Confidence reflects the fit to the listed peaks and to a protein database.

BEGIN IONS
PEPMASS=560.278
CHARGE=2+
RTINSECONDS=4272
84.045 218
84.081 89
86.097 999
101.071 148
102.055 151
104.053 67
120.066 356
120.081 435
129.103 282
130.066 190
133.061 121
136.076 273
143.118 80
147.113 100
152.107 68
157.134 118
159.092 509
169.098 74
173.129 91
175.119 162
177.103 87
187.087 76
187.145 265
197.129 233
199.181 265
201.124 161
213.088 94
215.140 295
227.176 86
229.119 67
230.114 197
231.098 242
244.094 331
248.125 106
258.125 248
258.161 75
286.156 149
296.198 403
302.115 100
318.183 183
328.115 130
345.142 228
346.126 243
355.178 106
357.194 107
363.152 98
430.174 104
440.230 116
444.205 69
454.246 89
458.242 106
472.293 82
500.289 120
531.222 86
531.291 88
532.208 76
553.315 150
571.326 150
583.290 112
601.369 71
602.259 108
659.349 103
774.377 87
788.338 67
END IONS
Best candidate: LTVWAWDQT
Assignment confidence: secure, 99%
Mods: none
Monoisotopic mass: 1118.5397 Da
Explained intensity: 65%
Bonds covered: 6 of 8
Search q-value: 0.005
Order not fixed by the main ion series: L1-T2, V3-W4
Fragment ions: 120.066 = y1; 248.125 = y2; 363.152 = y3; 215.140 = b2; 500.289 = b4; 571.326 = b5; 102.055 = y1-H2O; 230.114 = y2-H2O; 231.098 = y2-NH3; 345.142 = y3-H2O; 346.126 = y3-NH3; 531.222 = y4-H2O; 532.208 = y4-NH3; 602.259 = y5-H2O; 788.338 = y6-H2O; 197.129 = b2-H2O; 296.198 = b3-H2O; 553.315 = b5-H2O; 187.145 = a2; 472.293 = a4; 173.129 = TV-CO internal; 201.124 = TV internal; 244.094 = DQ internal; 258.125 = WA internal; 258.161 = VW-CO internal; 286.156 = VW internal; 302.115 = WD internal; 357.194 = VWA internal; 430.174 = WDQ internal; 444.205 = WAW internal; 458.242 = TVWA internal; 84.045 = imm(Q-NH3); 86.097 = imm(L/I); 101.071 = imm(Q); 159.092 = imm(W)

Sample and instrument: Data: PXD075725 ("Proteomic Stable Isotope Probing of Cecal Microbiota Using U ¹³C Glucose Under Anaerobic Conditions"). Conditions of this sample: organism: mouse cecal microbiota; treatment: 100% U-13C glucose labelling; medium: deoxygenated M9 medium with 0.3 g/L sodium thioglycolate; setting: anaerobic incubation. The proteins had been digested by trypsin. The spectra come from Orbitrap Fusion Lumos, and fragmentation was by HCD.